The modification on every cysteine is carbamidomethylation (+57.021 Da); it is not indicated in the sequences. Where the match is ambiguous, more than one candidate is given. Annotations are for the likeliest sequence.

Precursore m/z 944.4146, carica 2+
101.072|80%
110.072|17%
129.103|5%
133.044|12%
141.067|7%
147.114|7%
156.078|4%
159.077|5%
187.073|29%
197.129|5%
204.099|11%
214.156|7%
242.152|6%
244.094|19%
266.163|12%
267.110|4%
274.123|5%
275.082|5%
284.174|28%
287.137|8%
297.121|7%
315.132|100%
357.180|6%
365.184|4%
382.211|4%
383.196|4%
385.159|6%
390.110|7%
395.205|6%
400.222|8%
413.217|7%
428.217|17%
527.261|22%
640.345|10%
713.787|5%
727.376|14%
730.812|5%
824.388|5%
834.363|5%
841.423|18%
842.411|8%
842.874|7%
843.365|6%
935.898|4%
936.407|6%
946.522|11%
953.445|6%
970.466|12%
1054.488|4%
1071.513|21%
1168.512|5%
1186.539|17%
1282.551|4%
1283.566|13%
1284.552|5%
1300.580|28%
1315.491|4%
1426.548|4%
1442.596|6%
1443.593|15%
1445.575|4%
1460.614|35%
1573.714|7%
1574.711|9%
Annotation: immonium Q = 101.07 | immonium H = 110.07 | y1-H2O = 129.10 | immonium C(cam) = 133.04 | y1 = 147.11 | a2 = 159.08 | b2 = 187.07 | internal QL-CO = 214.16 | internal QL = 242.15 | internal DQ = 244.09 | y2-H2O = 266.16 | internal EH = 267.11 | internal LC = 274.12 | internal CN = 275.08 | y2 = 284.17 | a3 = 287.14 | b3-H2O = 297.12 | b3 = 315.13 | internal DQL = 357.18 | internal CND = 390.11 | y3-H2O = 395.21 | a4 = 400.22 | y3 = 413.22 | b4 = 428.22 | y4 = 527.26 | y5 = 640.35 | y6 = 727.38 | y12^2 = 730.81 | y7-NH3 = 824.39 | y7 = 841.42 | y14-NH3^2 = 842.87 | p-NH3^2 = 935.90 | p-NH3^2 13C = 936.41 | y8-NH3 = 953.45 | y8 = 970.47 | y9-NH3 = 1054.49 | y9 = 1071.51 | y10 = 1186.54 | y11-NH3 = 1283.57 | y11 = 1300.58 | y12-H2O = 1442.60 | y12-NH3 = 1443.59 | y12 = 1460.61 | y13 = 1573.71 | y13 13C = 1574.71
ID: ADQLCNDTENSLNEHK
ID confidence: 0.99
Molecular formula: C74H118N24O32S; Calculated mass: 1886.8065 Da; Precursor mass error: +4.3 ppm; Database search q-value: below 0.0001; From protein: Heat shock protein SSC1, mitochondrial (SSC1, P83784); Residues: 563-578; Precursor neutral mass: 1886.815 Da

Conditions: The sample was obtained from Candida albicans. Sample details: material: isolated mitochondria; extract: FASP trypsin digest. Digestion was done with trypsin. The mass spectrometer used was LTQ Orbitrap Elite, with HCD as the fragmentation method.